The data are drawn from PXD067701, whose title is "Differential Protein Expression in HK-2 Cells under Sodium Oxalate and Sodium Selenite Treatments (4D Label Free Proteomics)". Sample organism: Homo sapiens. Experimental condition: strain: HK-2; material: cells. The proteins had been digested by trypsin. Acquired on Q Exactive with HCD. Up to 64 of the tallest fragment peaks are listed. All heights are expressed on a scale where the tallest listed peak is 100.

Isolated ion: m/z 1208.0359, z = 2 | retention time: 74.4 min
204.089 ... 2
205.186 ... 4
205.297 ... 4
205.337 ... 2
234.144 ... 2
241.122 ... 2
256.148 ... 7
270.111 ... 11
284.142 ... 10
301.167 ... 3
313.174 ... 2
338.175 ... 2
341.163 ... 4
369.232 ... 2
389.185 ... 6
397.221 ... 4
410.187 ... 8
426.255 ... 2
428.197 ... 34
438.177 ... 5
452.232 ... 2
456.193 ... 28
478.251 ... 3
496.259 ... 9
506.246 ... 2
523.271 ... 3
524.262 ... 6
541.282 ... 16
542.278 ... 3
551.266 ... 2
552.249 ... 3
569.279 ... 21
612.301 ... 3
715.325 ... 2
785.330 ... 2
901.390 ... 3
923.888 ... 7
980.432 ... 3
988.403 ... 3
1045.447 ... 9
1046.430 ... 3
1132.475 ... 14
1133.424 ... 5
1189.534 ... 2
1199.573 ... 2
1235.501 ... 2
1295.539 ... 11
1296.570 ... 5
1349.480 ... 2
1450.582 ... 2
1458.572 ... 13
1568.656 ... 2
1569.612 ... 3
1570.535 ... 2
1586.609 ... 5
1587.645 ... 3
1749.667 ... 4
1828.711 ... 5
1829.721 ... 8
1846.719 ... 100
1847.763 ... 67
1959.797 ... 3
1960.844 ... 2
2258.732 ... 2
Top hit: DGPWIPYQYYSGSC[+57.0215]ENTYSK
Confidence: 99%
PTMs: carbamidomethylation on C14
Precursor error: +17.0 ppm
Explained intensity: 42%
Source protein: Laminin subunit gamma-1 (LAMC1, P11047)
Protein's organism: Homo sapiens
Peptide ends: one end was not made by the enzyme
Order not fixed by the main ion series: D1-P3, P6-Q8, C14-E15, N16-Y18, S19-K20
Ions assigned:
234.144	y2
270.111	b3
341.163	internal GPW
389.185	internal PYQ
428.197	a4
438.177	b4-18
456.193	b4
541.282	a5
551.266	b5-18
552.249	internal PYQY
569.279	b5
612.301	y5
785.330	y13-17^2+
901.390	y7
923.888	y15^2+
980.432	y16^2+
988.403	y8
1045.447	y9
1132.475	y10
1295.539	y11
1458.572	y12
1568.656	y13-18
1569.612	y13-17
1829.721	y15-17